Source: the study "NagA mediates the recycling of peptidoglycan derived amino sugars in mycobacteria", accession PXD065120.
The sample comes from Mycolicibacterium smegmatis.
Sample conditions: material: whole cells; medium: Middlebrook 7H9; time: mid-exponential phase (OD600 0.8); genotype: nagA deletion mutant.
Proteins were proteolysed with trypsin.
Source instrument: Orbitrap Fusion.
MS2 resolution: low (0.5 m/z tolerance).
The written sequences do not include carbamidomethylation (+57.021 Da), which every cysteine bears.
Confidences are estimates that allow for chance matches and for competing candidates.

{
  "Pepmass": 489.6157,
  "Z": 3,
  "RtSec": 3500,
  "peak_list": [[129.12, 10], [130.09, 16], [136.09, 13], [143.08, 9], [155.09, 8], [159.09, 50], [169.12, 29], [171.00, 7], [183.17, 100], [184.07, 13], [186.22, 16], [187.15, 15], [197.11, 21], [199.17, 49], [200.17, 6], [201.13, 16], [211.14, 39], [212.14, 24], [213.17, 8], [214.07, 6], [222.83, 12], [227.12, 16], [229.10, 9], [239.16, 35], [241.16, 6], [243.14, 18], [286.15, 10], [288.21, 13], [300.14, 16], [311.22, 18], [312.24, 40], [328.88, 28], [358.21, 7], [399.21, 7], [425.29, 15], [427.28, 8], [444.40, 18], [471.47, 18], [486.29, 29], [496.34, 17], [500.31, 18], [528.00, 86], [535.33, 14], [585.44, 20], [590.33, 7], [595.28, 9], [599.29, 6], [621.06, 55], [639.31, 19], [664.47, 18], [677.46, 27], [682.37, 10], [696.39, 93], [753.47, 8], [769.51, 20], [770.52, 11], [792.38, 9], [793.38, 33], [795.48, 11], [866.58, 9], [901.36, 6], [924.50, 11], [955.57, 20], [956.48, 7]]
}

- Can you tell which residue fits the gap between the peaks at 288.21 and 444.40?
  A residue mass of 156.10, that of arginine (R), matches the observed gap of 156.19.

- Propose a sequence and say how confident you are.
    ILADLGVEPDRLR 0.99

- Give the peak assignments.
  528.00 = y(9)²⁺, 621.06 = y(11)²⁺, 199.17 = a(2), 328.88 = y(5)²⁺, 677.46 = y(12)²⁺, 585.44 = y(10)²⁺, 639.31 = y(5)-NH3, 471.47 = y(8)²⁺, 444.40 = y(3), 227.12 = b(2), 288.21 = y(2), 222.83 = y(3)²⁺, 682.37 = b(7), 427.28 = y(3)-NH3, 590.33 = b(11)²⁺

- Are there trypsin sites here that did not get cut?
  Yes, 1: after R11.

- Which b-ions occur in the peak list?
  b2, b7 and b11.